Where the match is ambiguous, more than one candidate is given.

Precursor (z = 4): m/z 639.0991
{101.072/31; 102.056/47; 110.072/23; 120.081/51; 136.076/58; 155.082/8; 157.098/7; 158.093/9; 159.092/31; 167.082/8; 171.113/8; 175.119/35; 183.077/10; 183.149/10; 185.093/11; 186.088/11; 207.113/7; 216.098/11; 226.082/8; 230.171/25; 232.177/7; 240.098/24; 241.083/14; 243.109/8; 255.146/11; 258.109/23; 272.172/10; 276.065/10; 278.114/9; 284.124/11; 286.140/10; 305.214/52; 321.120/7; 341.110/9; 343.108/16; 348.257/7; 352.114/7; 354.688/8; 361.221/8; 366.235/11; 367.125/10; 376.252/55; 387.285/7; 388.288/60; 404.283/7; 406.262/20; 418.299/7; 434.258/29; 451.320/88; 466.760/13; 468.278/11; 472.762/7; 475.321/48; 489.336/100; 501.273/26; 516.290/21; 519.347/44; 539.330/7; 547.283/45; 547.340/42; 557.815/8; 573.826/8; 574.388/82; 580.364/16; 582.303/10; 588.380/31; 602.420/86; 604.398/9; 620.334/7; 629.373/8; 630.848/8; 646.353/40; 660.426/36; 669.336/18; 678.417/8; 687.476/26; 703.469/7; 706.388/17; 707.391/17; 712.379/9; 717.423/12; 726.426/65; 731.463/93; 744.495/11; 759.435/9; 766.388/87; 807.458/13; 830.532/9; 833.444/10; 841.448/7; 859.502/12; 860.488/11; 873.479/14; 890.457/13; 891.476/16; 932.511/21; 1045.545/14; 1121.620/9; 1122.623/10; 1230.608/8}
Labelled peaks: 451.320 = y1 +K(+304.21), 588.380 = y2 +H, 717.423 = y3 +E, 932.511 = y5 +SQ, 466.760 = y5++, 573.826 = y7++ +TL, 630.848 = y8++ +N, 712.379 = y9++ +Y, 376.252 = b1 +(+304.21)-A, 489.336 = b2 +L, 602.420 = b3 +L, 731.463 = b4 +E, 348.257 = a1, 703.469 = a4, 101.072 = Q immonium, 102.056 = E immonium, 110.072 = H immonium, 136.076 = Y immonium, 305.214 = whole tag
Matches: {"(+304.21)-ALLEQEAAYNTLSQEHK(+304.21)": "99%"}
Modifications: a TMTpro tag on the N-terminus and a TMTpro tag on K17
Elemental formula: C100[13C]14H183N25[15N]4O36
Theoretical neutral mass: 2552.3732 Da
Share of listed intensity explained: 34%
Neutral mass: 2552.367 Da
Order taken from the database: Q5-A8, T11-L12, S13-Q14
Probable co-eluting peptide: (+304.21)-AVVIGQGDNLVGEVSR/3 at m/z 639.70, with 175.119 = y1, 361.221 = y3, 475.321 = b2, 547.283 = y5, 574.388 = b3, 646.353 = y6, 687.476 = b4, 744.495 = b5, 759.435 = y7, 873.479 = y8, 1230.608 = y12

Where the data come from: Derived from Arabidopsis thaliana. Sample details: material: seedlings; medium: MS solid medium. Peptides were produced with trypsin as the protease. How were the spectra acquired? On Q Exactive HF, using HCD.